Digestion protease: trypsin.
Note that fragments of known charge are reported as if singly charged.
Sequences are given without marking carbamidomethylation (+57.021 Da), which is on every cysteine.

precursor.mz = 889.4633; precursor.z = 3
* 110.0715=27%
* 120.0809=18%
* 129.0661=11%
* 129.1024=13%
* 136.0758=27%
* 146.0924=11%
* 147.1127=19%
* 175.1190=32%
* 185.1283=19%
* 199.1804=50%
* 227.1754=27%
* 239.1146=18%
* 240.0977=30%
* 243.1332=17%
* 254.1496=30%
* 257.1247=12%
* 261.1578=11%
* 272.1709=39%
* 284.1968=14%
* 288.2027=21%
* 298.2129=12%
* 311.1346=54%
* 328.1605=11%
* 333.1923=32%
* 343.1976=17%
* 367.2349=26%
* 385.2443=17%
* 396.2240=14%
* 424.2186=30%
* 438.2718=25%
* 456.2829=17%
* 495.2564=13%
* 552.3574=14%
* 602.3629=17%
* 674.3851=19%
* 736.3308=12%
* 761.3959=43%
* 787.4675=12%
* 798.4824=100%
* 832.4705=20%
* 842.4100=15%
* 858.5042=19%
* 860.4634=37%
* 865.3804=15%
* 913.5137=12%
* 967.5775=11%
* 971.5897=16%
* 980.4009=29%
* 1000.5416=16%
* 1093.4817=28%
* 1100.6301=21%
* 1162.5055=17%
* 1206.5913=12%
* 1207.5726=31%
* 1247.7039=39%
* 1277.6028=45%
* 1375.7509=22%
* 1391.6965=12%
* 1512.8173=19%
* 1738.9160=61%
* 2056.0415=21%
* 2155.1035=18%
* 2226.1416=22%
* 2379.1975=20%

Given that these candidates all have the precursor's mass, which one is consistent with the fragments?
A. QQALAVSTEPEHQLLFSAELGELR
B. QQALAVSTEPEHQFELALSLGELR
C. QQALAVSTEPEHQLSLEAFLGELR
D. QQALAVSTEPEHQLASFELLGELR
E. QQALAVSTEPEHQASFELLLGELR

Pick B, QQALAVSTEPEHQFELALSLGELR. Matches among the b and y ions: 12 for A, 17 for B, 12 for C, 12 for D and 12 for E.

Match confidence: firm
Fragment ions:
175.1190: y1
288.2027: y2
674.3851: y6
787.4675: y7
858.5042: y8
971.5897: y9
1100.6301: y10
1247.7039: y11
1375.7509: y12
1512.8173: y13
1738.9160: y15
2056.0415: y18
2155.1035: y19
2226.1416: y20
257.1247: b2
328.1605: b3
2379.1975: b22
239.1146: b2-H2O
240.0977: b2-NH3
311.1346: b3-NH3
424.2186: b4-NH3
495.2564: b5-NH3
284.1968: int LAV
298.2129: int LAL
385.2443: int LALS
110.0715: Imm-H
120.0809: Imm-F